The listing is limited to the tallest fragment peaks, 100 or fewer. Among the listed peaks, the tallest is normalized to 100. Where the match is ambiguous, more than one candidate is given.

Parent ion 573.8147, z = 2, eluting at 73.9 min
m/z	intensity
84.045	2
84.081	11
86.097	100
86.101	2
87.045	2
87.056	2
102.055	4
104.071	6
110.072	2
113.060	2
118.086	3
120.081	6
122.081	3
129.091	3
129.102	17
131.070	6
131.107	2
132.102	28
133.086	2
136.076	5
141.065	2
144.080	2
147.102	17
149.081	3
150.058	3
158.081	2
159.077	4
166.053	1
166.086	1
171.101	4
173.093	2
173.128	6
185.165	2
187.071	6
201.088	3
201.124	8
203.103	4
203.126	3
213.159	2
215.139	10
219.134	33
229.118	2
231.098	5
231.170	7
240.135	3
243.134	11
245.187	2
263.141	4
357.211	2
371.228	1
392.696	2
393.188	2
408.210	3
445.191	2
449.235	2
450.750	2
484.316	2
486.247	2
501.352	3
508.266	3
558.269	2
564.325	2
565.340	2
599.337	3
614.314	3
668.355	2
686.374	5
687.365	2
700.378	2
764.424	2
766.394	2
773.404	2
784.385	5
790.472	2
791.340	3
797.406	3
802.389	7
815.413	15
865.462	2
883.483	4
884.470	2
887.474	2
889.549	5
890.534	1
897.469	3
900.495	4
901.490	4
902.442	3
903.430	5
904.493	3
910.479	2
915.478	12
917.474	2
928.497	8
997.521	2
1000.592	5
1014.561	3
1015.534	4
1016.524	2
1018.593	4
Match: LEKLDTDISL
Conf.: 99%
Next best: -
Theoretical neutral mass: 1145.6180 Da; Error: -2.7 ppm; Cleavages seen: 8 of 9; From protein: Negative elongation factor C/D (NELFCD, Q8IXH7); Taxon: Homo sapiens
Interpreted peaks: 84.05 -> imm E-H2O | 84.08 -> imm K-NH3 | 86.10 -> imm L/I | 102.06 -> imm E | 132.10 -> y1 | 201.12 -> y2-H2O | 215.14 -> a2 | 219.13 -> y2 | 229.12 -> internal-LD | 243.13 -> b2 | 357.21 -> internal-KLD | 371.23 -> b3 | 408.21 -> b7^2+ | 445.19 -> internal-LDTD | 484.32 -> b4 | 508.27 -> b9^2+ | 599.34 -> b5 | 700.38 -> b6 | 797.41 -> b7-H2O | 815.41 -> b7 | 887.47 -> y8-NH3 | 904.49 -> y8 | 910.48 -> b8-H2O | 928.50 -> b8 | 997.52 -> b9-H2O | 1015.53 -> b9 | 1016.52 -> y9-NH3

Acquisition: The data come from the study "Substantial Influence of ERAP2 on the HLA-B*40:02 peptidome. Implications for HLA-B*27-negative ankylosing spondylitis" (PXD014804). The sample originates from Homo sapiens. Sample conditions: strain: HMy2.C1R transfected with HLA-B*40:02; material: B lymphoblastoid cells; extract: HLA class I-bound peptides (W6/32 immunoaffinity, acid elution). The peptides under study were measured in the absence of a protease digestion step. MS/MS on Q Exactive, fragmentation by HCD.